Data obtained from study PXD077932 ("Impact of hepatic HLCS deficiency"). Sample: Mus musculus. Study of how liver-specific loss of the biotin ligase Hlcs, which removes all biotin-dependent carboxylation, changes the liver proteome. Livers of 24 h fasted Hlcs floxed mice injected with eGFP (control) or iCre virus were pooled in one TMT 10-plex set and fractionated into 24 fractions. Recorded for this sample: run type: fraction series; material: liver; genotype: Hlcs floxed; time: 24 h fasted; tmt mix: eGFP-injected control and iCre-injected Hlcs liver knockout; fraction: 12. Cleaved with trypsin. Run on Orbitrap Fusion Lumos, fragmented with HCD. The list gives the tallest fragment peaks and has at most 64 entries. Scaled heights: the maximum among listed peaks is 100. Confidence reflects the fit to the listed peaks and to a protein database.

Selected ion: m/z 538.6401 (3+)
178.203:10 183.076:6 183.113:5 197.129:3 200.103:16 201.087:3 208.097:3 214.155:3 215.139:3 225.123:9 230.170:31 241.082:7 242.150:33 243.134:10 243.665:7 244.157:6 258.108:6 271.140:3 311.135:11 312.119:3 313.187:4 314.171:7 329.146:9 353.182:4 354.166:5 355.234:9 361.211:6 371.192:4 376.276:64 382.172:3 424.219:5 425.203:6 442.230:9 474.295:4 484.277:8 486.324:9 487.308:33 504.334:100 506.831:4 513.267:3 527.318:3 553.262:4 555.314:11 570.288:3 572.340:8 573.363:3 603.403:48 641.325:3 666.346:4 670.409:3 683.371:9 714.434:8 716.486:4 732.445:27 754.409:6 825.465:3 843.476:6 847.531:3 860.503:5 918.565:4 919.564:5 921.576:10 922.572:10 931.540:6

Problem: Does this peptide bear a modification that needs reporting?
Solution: Yes. What should be reported: a TMT 6/10/11-plex tag on K12.

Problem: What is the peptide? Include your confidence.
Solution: LQLEAQAQEVQK(+229.16) (confidence 99%)

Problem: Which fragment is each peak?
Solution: 183.076 [int EA-H2O], 200.103 [int AQ], 201.087 [int EA], 214.155 [a2], 215.139 [int LE-CO], 225.123 [b2-NH3], 230.170 [whole tag], 242.150 [b2], 243.134 [int LE], 244.157 [y2-NH3 2+], 258.108 [int QE], 271.140 [int AQA], 311.135 [int EAQ-H2O], 314.171 [int LEA], 329.146 [int EAQ], 353.182 [int QLE-H2O], 355.234 [b3], 371.192 [int QLE], 376.276 [y1], 442.230 [int QLEA], 484.277 [b4], 486.324 [y2-H2O], 487.308 [y2-NH3], 504.334 [y2], 527.318 [a5], 555.314 [b5], 603.403 [y3], 666.346 [b6-NH3], 683.371 [b6], 714.434 [y4-H2O], 732.445 [y4], 754.409 [b7], 843.476 [y5-NH3], 860.503 [y5], 931.540 [y6]

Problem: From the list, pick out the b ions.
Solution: b2, b3, b4, b5, b6 and b7.

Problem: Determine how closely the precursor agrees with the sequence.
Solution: The calculated value is m/z 538.6402, and the resulting error is -0.2 ppm.

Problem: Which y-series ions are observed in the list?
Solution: y1, y2, y3, y4, y5 and y6.